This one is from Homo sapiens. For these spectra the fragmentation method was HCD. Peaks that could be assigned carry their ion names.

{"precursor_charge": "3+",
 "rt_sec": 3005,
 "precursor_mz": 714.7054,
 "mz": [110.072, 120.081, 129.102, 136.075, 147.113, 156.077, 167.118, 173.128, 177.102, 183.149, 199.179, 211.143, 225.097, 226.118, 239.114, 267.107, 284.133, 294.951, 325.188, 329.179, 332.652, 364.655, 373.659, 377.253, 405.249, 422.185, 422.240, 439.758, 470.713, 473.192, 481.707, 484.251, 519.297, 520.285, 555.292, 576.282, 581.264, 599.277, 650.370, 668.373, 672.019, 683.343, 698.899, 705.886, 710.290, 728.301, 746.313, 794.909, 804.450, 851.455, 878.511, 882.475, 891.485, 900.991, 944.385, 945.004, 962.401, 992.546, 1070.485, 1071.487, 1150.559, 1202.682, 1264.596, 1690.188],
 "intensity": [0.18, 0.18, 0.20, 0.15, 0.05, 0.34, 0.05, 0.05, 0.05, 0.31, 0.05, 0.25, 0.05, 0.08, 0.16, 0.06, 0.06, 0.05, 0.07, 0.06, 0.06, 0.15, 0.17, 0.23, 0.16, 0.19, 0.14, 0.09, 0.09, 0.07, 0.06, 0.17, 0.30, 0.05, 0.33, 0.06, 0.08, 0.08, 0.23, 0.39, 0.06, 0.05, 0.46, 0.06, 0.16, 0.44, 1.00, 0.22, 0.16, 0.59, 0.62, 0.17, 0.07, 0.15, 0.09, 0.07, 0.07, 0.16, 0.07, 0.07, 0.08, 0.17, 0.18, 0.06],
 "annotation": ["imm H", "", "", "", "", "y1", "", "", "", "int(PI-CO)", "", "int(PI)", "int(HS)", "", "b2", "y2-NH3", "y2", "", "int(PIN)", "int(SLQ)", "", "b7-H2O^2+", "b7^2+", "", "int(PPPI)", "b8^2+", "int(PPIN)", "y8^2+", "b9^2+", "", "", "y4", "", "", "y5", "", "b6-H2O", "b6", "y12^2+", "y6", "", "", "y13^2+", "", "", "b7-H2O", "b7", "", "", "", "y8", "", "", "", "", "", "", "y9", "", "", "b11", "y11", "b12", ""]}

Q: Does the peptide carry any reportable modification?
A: Yes, as follows: oxidation on M7.

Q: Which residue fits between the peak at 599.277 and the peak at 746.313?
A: Gap 147.036: methionine (M) with oxidation, residue mass 147.035.

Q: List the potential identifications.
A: THSTATM[+15.9949]PPPINPILASLQH
Assignment confidence: 0.99
Could also be: none in contention